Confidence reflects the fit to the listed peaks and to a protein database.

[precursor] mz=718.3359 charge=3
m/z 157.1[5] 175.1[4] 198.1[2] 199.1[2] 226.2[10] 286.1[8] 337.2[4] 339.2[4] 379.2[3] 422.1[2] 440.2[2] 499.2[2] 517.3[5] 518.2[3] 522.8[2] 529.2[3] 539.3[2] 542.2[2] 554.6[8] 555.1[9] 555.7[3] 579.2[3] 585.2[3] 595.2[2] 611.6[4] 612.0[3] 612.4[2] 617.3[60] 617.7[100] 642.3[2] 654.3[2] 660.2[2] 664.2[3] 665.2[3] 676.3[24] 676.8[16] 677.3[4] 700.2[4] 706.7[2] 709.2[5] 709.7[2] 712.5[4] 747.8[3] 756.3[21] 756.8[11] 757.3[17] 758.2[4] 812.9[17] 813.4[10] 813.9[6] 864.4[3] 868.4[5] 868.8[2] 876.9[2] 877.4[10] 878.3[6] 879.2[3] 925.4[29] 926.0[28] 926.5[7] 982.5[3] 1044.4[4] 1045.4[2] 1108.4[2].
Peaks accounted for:
b3-H2O 286.1
y7++ 379.2
b5 529.2
y17+++ 617.7
y6 660.2
y13++ 676.3
y14++ 756.3
y15++ 812.9
y16++ 877.4
y17++ 925.4
y9 982.5
Suggested sequence: SSEPQLC[Carbamidomethyl]PGNTPKPPGESDR
Confidence: very high
Could also be: nothing close
Molecular formula: C88H141N27O34S
Monoisotopic mass: 2151.9855 Da
Mass error: +0.2 ppm
Bonds covered: 8 of 19
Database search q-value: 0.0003
Protein's organism: Mus musculus
Observed mass: 2151.986 Da
Order not shown by the fragments: S1-E3, P8-T11, P12-K13, P15-R20

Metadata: Sample source (organism): Mus musculus. Proteins were digested with trypsin. The spectra come from Orbitrap Fusion Lumos, and fragmentation was by HCD. The fragment scans are low resolution (about ±0.5 m/z).